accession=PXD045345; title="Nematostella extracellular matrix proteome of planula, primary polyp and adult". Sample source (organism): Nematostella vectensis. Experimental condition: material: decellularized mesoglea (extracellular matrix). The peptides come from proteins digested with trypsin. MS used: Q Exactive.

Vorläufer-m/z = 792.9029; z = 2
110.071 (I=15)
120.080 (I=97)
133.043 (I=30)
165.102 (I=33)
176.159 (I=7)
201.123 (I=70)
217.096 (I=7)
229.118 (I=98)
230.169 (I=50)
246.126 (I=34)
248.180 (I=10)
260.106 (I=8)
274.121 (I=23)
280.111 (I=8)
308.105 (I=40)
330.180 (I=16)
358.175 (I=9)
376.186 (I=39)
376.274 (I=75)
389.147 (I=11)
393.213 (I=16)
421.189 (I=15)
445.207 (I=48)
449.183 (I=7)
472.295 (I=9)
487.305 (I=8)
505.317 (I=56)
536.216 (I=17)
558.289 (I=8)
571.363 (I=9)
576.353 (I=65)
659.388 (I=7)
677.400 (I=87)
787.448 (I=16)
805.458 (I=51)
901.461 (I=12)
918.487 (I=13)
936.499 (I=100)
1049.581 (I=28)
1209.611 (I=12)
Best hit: DLFC[Carbamidomethyl]IMQTAEK[TMT6plex], probability 99%
Chemical formula: C66[13C]4H114N15[15N]O21S2; Calculated monoisotopic mass: 1583.7890 Da; Share of listed intensity explained: 84%; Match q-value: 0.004; Precursor neutral mass: 1583.791 Da
Identified fragments: 376.274 (y_1); 505.317 (y_2); 576.353 (y_3); 677.400 (y_4); 805.458 (y_5); 936.499 (y_6); 1049.581 (y_7); 1209.611 (y_8); 229.118 (b_2); 376.186 (b_3); 536.216 (b_4); 487.305 (y_2-H2O); 659.388 (y_4-H2O); 787.448 (y_5-H2O); 918.487 (y_6-H2O); 358.175 (b_3-H2O); 201.123 (a_2); 246.126 (internal C[Carbamidomethyl]I-CO); 260.106 (internal MQ); 274.121 (internal C[Carbamidomethyl]I); 280.111 (internal FC[Carbamidomethyl]-CO); 308.105 (internal FC[Carbamidomethyl]); 421.189 (internal LFC[Carbamidomethyl]); 120.080 (imm. F); 133.043 (imm. C(cam)); 230.169 (intact tag)